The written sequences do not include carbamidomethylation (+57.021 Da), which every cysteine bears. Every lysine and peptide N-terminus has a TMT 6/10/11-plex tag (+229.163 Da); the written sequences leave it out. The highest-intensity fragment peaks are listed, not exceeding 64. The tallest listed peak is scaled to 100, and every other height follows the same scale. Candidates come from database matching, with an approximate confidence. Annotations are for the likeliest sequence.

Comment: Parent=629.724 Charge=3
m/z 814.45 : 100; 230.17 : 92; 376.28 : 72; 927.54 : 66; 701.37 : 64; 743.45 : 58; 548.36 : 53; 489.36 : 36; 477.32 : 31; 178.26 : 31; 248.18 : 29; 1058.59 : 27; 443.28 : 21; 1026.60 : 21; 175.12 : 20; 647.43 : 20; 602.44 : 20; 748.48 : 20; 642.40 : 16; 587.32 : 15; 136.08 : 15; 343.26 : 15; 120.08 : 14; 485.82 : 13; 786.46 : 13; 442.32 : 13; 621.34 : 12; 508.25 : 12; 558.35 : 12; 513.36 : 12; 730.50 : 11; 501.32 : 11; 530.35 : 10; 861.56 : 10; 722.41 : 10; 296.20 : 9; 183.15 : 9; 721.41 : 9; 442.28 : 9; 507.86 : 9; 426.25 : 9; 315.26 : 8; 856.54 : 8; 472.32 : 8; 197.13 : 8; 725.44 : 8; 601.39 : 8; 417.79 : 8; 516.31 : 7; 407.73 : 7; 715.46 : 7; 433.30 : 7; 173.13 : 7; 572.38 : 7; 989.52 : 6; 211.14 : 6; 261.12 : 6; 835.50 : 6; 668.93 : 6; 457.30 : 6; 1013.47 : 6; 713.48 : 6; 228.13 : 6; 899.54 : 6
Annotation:
228.13 → internal NL
230.17 → cleaved tag
315.26 → a1
343.26 → b1
376.28 → y1
477.32 → y2
530.35 → y3-H2O
548.36 → y3
587.32 → b3
647.43 → y4
701.37 → b4
748.48 → y5
786.46 → a5
814.45 → b5
861.56 → y6
899.54 → a6
927.54 → b6
1026.60 → b7
Candidate peptides:
1. LEDNLLVLTVATK - 99%
Chemical formula: C80[13C]8H153N17[15N]2O25
Calculated monoisotopic mass: 1886.1494 Da
Backbone bonds with an ion: 11 of 12
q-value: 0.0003
Protein match: Procollagen-lysine,2-oxoglutarate 5-dioxygenase 1 (Plod1, A0A9J7GPM7)
Taxon: Cricetulus griseus

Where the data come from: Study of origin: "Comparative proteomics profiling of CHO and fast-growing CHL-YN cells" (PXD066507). The sample was obtained from Cricetulus griseus. Recorded for this sample: tmt channels: CHO-K1-IgG cells, CHL-YN-IgG cells, lung tissue (triplicates); fraction: 12. Protease used: trypsin. Acquisition: HCD on Orbitrap Fusion Lumos.